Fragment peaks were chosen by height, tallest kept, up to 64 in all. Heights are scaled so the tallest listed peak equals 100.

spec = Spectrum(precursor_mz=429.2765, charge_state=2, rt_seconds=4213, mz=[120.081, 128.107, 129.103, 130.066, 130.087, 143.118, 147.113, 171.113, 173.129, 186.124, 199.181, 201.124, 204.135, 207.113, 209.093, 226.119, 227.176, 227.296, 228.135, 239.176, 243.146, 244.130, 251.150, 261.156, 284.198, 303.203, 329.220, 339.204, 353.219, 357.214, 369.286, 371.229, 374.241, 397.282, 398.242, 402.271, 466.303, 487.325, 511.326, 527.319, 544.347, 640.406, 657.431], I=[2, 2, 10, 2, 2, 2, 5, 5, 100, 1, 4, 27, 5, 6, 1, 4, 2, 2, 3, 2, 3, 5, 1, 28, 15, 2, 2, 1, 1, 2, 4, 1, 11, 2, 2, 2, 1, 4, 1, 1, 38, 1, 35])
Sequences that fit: {"SLIGLINK": "high, 99%"}
Mods: none
Molecular formula: C39H72N10O11
Theoretical neutral mass: 856.5382 Da
Mass error: +0.3 ppm
Cleavages seen: 6 of 7
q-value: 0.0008
From protein: Phragmoplastin DRP1C (DRP1C, Q8LF21)
Protein's organism: Arabidopsis thaliana
Precursor neutral mass: 856.538 Da
Marked peaks: 173.129 is a2; 544.347 is y5; 657.431 is y6; 261.156 is y2; 201.124 is b2; 284.198 is int(LIG); 374.241 is y3; 129.103 is y1-H2O; 244.130 is y2-NH3; 147.113 is y1; 171.113 is int(IG); 487.325 is y4; 199.181 is int(LI-CO); 228.135 is int(IN); 243.146 is y2-H2O; 398.242 is int(GLIN); 143.118 is int(IG-CO); 130.087 is y1-NH3; 397.282 is int(LIGL); 329.220 is y6 2+; 357.214 is y3-NH3; 227.176 is int(LI); 527.319 is y5-NH3; 640.406 is y6-NH3; 353.219 is b4-H2O; 466.303 is b5-H2O; 371.229 is b4

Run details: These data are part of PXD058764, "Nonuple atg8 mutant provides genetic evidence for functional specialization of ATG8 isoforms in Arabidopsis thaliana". The sample was obtained from Arabidopsis thaliana. The sample: strain: Col-0; material: seedlings, 7-day-old; extract: streptavidin pull-down of biotinylated proteins, on-bead trypsin digest. The proteins were cleaved with trypsin. Instrument used: Orbitrap Exploris 480. Fragmentation used: HCD.